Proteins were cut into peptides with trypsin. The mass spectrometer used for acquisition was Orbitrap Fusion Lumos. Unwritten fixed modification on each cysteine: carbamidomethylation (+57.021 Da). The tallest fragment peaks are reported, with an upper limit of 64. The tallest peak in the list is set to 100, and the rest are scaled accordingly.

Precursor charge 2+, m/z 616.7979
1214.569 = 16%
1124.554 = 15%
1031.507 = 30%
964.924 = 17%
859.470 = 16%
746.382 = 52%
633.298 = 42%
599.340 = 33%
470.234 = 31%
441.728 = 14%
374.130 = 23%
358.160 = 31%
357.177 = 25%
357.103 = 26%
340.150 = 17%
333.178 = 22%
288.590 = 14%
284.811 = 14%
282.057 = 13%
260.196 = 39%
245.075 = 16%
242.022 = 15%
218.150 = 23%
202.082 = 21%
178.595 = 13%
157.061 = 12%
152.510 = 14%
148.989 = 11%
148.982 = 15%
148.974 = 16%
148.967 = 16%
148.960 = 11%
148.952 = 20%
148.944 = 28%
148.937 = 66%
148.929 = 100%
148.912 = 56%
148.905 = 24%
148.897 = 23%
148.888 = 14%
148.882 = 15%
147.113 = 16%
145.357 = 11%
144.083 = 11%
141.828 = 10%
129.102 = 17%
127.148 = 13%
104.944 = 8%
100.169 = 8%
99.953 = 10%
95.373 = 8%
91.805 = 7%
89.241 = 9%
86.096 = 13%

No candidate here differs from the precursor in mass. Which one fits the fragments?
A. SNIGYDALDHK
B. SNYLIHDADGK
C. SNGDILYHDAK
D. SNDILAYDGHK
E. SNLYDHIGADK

C

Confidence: almost certain
Fragment assignments: imm L/I at 86.096; y1-H2O at 129.102; y1 at 147.113; b2 at 202.082; y2 at 218.150; y3 at 333.178; b4-NH3 at 357.103; b4 at 374.130; y4 at 470.234; y5 at 633.298; y6 at 746.382; y7 at 859.470; y9 at 1031.507